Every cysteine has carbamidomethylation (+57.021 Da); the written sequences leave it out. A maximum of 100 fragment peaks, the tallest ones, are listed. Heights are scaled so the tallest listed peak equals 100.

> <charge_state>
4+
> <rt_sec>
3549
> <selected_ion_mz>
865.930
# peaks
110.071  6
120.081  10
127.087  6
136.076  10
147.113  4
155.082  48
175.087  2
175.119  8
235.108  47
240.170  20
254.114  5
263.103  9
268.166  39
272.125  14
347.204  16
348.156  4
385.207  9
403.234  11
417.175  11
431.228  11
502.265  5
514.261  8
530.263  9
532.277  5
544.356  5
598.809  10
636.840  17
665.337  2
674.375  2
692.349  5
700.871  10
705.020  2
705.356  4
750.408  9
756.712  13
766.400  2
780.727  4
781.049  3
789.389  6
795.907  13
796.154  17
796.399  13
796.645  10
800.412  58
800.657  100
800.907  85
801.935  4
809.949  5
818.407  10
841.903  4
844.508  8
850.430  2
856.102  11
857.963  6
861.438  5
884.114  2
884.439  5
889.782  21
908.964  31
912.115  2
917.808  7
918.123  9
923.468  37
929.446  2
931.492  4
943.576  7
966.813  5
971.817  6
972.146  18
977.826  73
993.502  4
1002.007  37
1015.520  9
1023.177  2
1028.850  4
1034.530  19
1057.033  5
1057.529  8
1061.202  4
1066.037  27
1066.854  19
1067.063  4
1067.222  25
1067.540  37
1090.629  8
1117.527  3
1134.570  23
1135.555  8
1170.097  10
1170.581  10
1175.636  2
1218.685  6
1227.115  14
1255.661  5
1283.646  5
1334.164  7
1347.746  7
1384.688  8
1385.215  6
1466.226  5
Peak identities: imm. H at 110.071, imm. F at 120.081, internal PG-CO at 127.087, imm. Y at 136.076, internal PG at 155.082, y1 at 175.119, a2 at 235.108, b2 at 263.103, internal PGI at 268.166, y3 at 347.204, b4 at 417.175, internal PGIY at 431.228, a5 at 502.265, b5 at 530.263, internal PGIYT at 532.277, y11^2+ at 636.840, y12-NH3^2+ at 692.349, y12^2+ at 700.871, y13^2+ at 750.408, y19^3+ at 756.712, y28^4+ at 800.412, y28^4+ 13C at 800.657, y28^4+ 13C2 at 800.907, y21^3+ at 818.407, y22^3+ at 856.102, prec-H2O^4+ at 861.438, y23^3+ at 889.782, y16^2+ at 908.964, y24^3+ at 923.468, y8 at 931.492, y25^3+ at 977.826, y17-NH3^2+ at 993.502, y17^2+ at 1002.007, y26^3+ at 1015.520, y27^3+ at 1034.530, y18-H2O^2+ at 1057.033, y18-NH3^2+ at 1057.529, y18^2+ at 1066.037, y28^3+ at 1066.854, y19^2+ at 1134.570, y20^2+ at 1170.097, y10 at 1175.636, y21^2+ at 1227.115, y11-NH3 at 1255.661, y22^2+ at 1283.646, y23^2+ at 1334.164, y24^2+ at 1384.688, y25^2+ at 1466.226
Putative peptide: DFPGIYTTINAHQWSETVQPIMEALRDATR 99%
PTMs: none; Share of listed intensity explained: 71%; Species: Homo sapiens

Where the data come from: The sample material stems from Homo sapiens. Protease for the digest: trypsin. Dissociation method: HCD.